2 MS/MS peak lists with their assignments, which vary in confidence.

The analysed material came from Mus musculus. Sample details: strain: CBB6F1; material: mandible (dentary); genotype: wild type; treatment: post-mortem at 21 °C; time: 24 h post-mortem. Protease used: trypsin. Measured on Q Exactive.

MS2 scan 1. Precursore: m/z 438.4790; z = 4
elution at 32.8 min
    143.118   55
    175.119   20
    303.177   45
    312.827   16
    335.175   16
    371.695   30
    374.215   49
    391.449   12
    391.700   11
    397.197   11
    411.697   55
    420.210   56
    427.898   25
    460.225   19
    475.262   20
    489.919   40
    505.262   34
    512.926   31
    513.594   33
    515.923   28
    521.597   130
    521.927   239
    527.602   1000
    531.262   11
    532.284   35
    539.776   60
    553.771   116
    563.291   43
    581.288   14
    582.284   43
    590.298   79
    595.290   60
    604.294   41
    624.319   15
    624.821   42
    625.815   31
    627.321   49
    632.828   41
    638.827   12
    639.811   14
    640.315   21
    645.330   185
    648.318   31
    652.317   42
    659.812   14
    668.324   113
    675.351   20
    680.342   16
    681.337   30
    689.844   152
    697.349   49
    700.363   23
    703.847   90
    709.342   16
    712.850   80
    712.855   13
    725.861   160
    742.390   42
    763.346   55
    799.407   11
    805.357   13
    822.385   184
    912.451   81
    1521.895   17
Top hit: GLP(ox)GERGRP(ox)GPP(ox)GTAGAR
Certainty: 0.80
Could also be: none close
Annotation: 175.119 = y1; 303.177 = y3; 374.215 = y4; 475.262 = y5; 532.284 = y6; 645.330 = y7; 742.390 = y8; 371.695 = y8^2; 799.407 = y9; 912.451 = y10; 563.291 = y12^2; 427.898 = y13^3; 489.919 = y15^3; 527.602 = y16^3; 505.262 = b10^2; 638.827 = b13^2; 627.321 = y7-H2O; 632.828 = y13-NH3^2; 697.349 = y14-NH3^2; 725.861 = y15-NH3^2; 680.342 = b14-H2O^2; 143.118 = a2

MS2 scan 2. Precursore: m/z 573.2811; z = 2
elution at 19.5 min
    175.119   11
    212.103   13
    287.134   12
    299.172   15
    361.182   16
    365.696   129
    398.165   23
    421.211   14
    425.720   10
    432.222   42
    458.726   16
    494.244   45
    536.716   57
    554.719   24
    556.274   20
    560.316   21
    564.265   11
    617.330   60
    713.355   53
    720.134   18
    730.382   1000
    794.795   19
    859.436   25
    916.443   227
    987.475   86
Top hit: GTAGEP(ox)GKAGER
Certainty: 0.90
Could also be: none close
Mods: oxidation on P6; Elemental formula: C45H76N16O19; Calculated mass: 1144.5473 Da; Error: +0.3 ppm; Order taken from the database: G1-T2, G10-E11
Annotation: 175.119 = y1; 361.182 = y3; 432.222 = y4; 560.316 = y5; 617.330 = y6; 730.382 = y7; 365.696 = y7^2; 916.443 = y9; 458.726 = y9^2; 987.475 = y10; 494.244 = y10^2; 287.134 = b4; 713.355 = y7-NH3; 421.211 = y8-H2O^2; 212.103 = b3-H2O; 398.165 = b5-H2O; 299.172 = P(ox)GK internal; 556.274 = P(ox)GKAGE internal